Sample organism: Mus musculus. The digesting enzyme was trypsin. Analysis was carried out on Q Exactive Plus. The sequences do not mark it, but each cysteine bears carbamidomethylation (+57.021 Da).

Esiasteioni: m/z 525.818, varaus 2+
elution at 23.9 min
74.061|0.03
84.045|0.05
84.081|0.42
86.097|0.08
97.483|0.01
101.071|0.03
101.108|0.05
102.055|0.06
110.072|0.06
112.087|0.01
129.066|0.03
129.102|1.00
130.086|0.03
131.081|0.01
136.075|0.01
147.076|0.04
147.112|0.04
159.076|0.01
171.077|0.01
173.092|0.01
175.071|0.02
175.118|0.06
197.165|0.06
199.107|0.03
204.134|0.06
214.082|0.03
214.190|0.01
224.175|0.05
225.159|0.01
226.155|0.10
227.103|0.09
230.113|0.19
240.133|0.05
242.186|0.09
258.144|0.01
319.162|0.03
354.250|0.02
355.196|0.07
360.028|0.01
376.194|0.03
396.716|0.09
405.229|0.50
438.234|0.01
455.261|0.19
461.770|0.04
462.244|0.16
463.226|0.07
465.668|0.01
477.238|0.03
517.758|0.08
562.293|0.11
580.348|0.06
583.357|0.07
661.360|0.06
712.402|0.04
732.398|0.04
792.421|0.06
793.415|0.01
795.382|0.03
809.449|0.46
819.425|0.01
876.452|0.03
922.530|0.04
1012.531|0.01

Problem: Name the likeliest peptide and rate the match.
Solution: KLPEKPKPN (very strong)

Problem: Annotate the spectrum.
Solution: 84.045 (imm E-H2O), 84.081 (imm K-NH3), 86.097 (imm L/I), 101.108 (a1), 102.055 (imm E), 214.190 (a2), 224.175 (b2-H2O), 225.159 (b2-NH3), 230.113 (y2), 242.186 (b2), 354.250 (internal KPK), 355.196 (internal PEK), 396.716 (y7-NH3 2+), 405.229 (y7 2+), 438.234 (y4-NH3), 455.261 (y4), 461.770 (y8 2+), 580.348 (internal PEKPK), 583.357 (y5), 712.402 (y6), 792.421 (y7-NH3), 809.449 (y7), 922.530 (y8)

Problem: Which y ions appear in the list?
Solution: y2, y4, y5, y6, y7 and y8.

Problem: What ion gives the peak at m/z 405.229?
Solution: That's y7 2+ at m/z 405.229, in other words the last 7 residues (PEKPKPN), charge 2+.